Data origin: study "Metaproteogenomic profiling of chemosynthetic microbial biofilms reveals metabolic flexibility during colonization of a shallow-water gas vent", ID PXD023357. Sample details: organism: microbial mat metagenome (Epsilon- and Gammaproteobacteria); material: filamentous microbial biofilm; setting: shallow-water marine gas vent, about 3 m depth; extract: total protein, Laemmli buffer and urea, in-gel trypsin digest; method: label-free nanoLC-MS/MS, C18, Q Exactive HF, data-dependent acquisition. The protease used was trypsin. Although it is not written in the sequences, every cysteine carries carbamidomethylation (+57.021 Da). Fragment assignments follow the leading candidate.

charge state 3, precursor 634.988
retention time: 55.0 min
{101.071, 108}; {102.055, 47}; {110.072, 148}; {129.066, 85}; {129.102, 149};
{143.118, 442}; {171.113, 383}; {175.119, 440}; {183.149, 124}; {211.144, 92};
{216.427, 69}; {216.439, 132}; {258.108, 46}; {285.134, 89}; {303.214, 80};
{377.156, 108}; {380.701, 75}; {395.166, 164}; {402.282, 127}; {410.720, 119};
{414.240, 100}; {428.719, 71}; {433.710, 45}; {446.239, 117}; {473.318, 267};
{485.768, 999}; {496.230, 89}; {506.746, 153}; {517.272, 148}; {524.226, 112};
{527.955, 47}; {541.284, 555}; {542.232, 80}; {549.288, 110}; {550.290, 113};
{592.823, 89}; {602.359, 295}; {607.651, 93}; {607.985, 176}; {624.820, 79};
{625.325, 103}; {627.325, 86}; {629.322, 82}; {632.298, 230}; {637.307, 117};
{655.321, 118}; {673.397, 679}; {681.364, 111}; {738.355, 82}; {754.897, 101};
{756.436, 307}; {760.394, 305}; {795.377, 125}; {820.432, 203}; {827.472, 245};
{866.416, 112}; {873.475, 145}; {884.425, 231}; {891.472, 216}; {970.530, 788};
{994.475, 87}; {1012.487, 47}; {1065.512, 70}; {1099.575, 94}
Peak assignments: y1 = 175.119, y2 = 303.214, y3 = 402.282, y4 = 473.318, y5 = 602.359, y6 = 673.397, y7 = 820.432, y7²⁺ = 410.720, y8 = 891.472, y8²⁺ = 446.239, y12²⁺ = 624.820, y13²⁺ = 681.364, y14²⁺ = 754.897, y15³⁺ = 549.288, b2 = 258.108, b3 = 395.166, b4 = 542.232, b5 = 655.321, b8 = 884.425, b9 = 1012.487, b9²⁺ = 506.746, y7-CH4SO = 756.436, y8-CH4SO = 827.472, y8-CH4SO²⁺ = 414.240, y12-CH4SO²⁺ = 592.823, b3-H2O = 377.156, b4-H2O = 524.226, b5-H2O = 637.307, b6-H2O = 738.355, b7-H2O = 795.377, b8-H2O = 866.416, b8-H2O²⁺ = 433.710, b9-H2O = 994.475, b10-H2O = 1065.512, a1 = 102.055, a5 = 627.325, internal-GA = 129.066, internal-AV-CO = 143.118, internal-AV = 171.113, internal-HF = 285.134, Imm-Q = 101.071, Imm-H = 110.072, y12²⁺ M+1 = 625.325
Call: EQHFITGAQAM[+15.9949]AEAVKR (confidence 99%)
Theoretical neutral mass: 1901.9418 Da
Cleavages seen: 13 of 16
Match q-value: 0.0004